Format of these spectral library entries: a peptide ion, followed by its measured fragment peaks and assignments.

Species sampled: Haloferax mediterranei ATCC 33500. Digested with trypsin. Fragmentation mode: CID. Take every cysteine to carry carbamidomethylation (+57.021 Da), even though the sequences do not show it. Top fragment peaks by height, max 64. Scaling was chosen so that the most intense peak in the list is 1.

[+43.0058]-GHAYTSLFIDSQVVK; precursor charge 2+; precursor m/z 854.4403
72.080 : 0.681 [Imm-V];
86.095 : 0.283 [Imm-L/I];
89.061 : 0.088;
110.072 : 0.126 [Imm-H];
147.113 : 0.118 [y_1];
175.117 : 0.089;
183.150 : 0.089;
195.085 : 0.263;
205.079 : 0.107;
210.100 : 0.348 [a_2];
221.065 : 0.098;
238.095 : 0.977 [b_2];
246.178 : 0.288 [y_2];
266.123 : 0.160;
293.138 : 0.111;
309.130 : 1.000 [b_3];
318.155 : 0.091;
421.228 : 0.125;
430.200 : 0.136;
460.182 : 0.092;
472.194 : 0.678 [b_4];
560.331 : 0.330 [y_5];
574.243 : 0.175;
615.728 : 0.111;
642.260 : 0.230 [b_6-H2O];
655.319 : 0.129;
660.280 : 0.112 [b_6];
675.368 : 0.206 [y_6];
706.512 : 0.089;
721.586 : 0.149;
726.889 : 0.110 [y_13-H2O++];
741.195 : 0.089;
744.951 : 0.140;
755.338 : 0.207 [b_7-H2O];
758.876 : 0.115;
769.153 : 0.124;
773.352 : 0.315 [b_7];
786.962 : 0.196;
793.385 : 0.156;
796.400 : 0.147;
804.425 : 0.279 [y_14++];
813.268 : 0.120;
819.614 : 0.105;
827.530 : 0.144;
832.935 : 0.216;
833.435 : 0.483;
836.928 : 0.146;
839.143 : 0.102;
841.785 : 0.095;
845.428 : 0.425 [p-H2O++];
845.929 : 0.513 [p-NH3++];
847.346 : 0.103;
874.490 : 0.132;
920.421 : 0.141 [b_8];
935.524 : 0.257 [y_8];
936.510 : 0.149;
973.951 : 0.096;
1028.750 : 0.135;
1048.578 : 0.092;
1135.643 : 0.295 [y_10];
1236.667 : 0.179 [y_11];
1237.677 : 0.180 [y_11 M+1];
1399.739 : 0.204 [y_12];
1470.779 : 0.123 [y_13]
Chance of being right: 90%

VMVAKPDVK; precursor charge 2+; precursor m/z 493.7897
67.055 : 0.122;
70.063 : 0.287 [Imm-P];
72.080 : 1.000 [Imm-V];
73.082 : 0.261;
86.097 : 0.299;
104.051 : 0.134 [Imm-M];
105.055 : 0.211;
116.070 : 0.348;
120.080 : 0.110;
129.102 : 0.221 [y_1-H2O];
130.085 : 0.228 [y_1-NH3];
147.108 : 0.131;
155.117 : 0.377;
157.133 : 0.100;
186.085 : 0.125;
187.137 : 0.183;
194.092 : 0.137;
200.137 : 0.158;
203.119 : 0.457 [a_2];
215.136 : 0.135;
231.118 : 0.593 [b_2];
246.180 : 0.677 [y_2];
260.203 : 0.118;
279.168 : 0.177;
307.174 : 0.133;
341.615 : 0.146;
355.537 : 0.195;
356.780 : 0.212;
356.903 : 0.117;
358.206 : 0.100;
359.136 : 0.162;
362.671 : 0.142;
371.167 : 0.158;
371.191 : 0.114;
375.236 : 0.118;
407.227 : 0.316;
408.866 : 0.126;
418.702 : 0.132;
432.529 : 0.175;
444.249 : 0.473 [y_8++];
445.176 : 0.132;
445.476 : 0.126;
447.912 : 0.119;
468.207 : 0.230;
475.019 : 0.202;
476.093 : 0.119;
476.243 : 0.108;
478.462 : 0.211;
484.643 : 0.228;
484.693 : 0.231;
498.718 : 0.174;
500.881 : 0.113;
512.282 : 0.143 [b_5-NH3];
529.190 : 0.140;
530.314 : 0.115;
633.761 : 0.146;
657.393 : 0.171 [y_6];
673.405 : 0.141;
708.788 : 0.118;
716.432 : 0.137;
741.388 : 0.249 [b_7];
742.400 : 0.124;
749.187 : 0.125;
756.458 : 0.184 [y_7]
Chance of being right: 95%

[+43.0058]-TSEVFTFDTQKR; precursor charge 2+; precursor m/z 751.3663
74.059 : 0.179 [Imm-T];
84.045 : 0.336 [Imm-E-H2O];
102.055 : 0.299 [Imm-E];
120.077 : 0.138 [Imm-F];
127.043 : 0.132;
144.643 : 0.130;
145.060 : 0.425 [b_1];
158.089 : 0.218 [y_1-NH3];
171.076 : 0.188;
175.114 : 0.175 [y_1];
189.080 : 0.338;
196.072 : 0.561;
199.072 : 0.203;
213.150 : 0.139;
214.082 : 0.517 [b_2-H2O];
217.076 : 0.152;
255.098 : 0.150;
295.105 : 0.185;
300.110 : 0.320;
315.127 : 0.191;
318.125 : 0.176;
325.112 : 0.198;
333.145 : 0.128 [a_3];
343.117 : 0.469 [b_3-H2O];
361.138 : 0.698 [b_3];
362.133 : 0.263;
404.145 : 0.135;
409.144 : 0.156;
417.177 : 0.221;
418.193 : 0.195;
429.200 : 0.139;
431.268 : 0.197 [y_3];
432.203 : 0.249 [a_4];
433.006 : 0.171;
460.204 : 0.256 [b_4];
497.206 : 0.149;
521.752 : 0.365;
532.308 : 0.359 [y_4];
607.274 : 0.338 [b_5];
626.821 : 0.168 [y_10-H2O++];
647.334 : 0.371 [y_5];
679.334 : 0.375 [y_11++];
690.411 : 0.162;
708.310 : 0.170 [b_6];
721.338 : 0.133;
724.835 : 0.251;
729.860 : 1.000;
730.841 : 0.146;
733.359 : 0.164;
735.603 : 0.146;
736.240 : 0.142;
742.858 : 0.773 [p-NH3++];
743.345 : 0.845;
744.974 : 0.125;
749.323 : 0.130;
794.411 : 0.627 [y_6];
895.454 : 0.700 [y_7];
896.477 : 0.310;
992.294 : 0.169;
1041.865 : 0.162;
1042.515 : 0.963 [y_8];
1043.535 : 0.712;
1141.581 : 0.210 [y_9];
1199.499 : 0.189 [b_10]
Chance of being right: 90%